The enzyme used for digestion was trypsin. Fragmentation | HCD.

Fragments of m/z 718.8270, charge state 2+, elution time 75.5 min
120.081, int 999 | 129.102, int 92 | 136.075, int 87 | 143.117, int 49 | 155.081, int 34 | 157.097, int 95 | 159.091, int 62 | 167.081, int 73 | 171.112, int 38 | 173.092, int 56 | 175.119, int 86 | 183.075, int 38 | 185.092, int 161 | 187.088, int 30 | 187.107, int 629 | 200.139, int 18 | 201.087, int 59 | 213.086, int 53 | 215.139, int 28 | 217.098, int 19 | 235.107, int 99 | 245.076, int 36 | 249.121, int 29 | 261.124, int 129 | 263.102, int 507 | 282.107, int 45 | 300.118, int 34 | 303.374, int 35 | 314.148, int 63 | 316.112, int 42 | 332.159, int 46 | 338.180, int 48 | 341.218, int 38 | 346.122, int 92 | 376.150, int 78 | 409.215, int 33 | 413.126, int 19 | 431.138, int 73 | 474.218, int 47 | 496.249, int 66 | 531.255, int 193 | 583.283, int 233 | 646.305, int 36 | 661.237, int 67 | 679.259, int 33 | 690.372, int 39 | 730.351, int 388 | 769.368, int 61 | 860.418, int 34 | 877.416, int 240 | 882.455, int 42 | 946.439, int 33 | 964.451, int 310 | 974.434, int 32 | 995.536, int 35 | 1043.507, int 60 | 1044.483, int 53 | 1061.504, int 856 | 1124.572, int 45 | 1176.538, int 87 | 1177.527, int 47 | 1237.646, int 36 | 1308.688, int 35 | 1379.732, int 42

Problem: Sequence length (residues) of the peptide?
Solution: A total of 12 residues.

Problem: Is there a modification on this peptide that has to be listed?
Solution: Yes, record acetylation on the N-terminus.

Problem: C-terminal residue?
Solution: R (arginine).

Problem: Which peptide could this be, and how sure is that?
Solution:
- (ac)-AFDPSFFSSAYR (near certain, 99%)

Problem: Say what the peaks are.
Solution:
- 175.119: y1
- 338.180: y2
- 409.215: y3
- 496.249: y4
- 583.283: y5
- 730.351: y6
- 877.416: y7
- 964.451: y8
- 1061.504: y9
- 531.255: y9++
- 1176.538: y10
- 261.124: b2
- 376.150: b3
- 946.439: y8-H2O
- 474.218: y8-NH3++
- 1043.507: y9-H2O
- 1044.483: y9-NH3
- 157.097: int(PS-CO)
- 167.081: int(PS-H2O)
- 185.092: int(PS)
- 213.086: int(DP)
- 217.098: int(SF-H2O)
- 235.107: int(SF)
- 263.102: int(FD)
- 282.107: int(DPS-H2O)
- 300.118: int(DPS)
- 314.148: int(PSF-H2O)
- 332.159: int(PSF)
- 120.081: immonium F
- 136.075: immonium Y

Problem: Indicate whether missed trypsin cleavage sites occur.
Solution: No site was missed.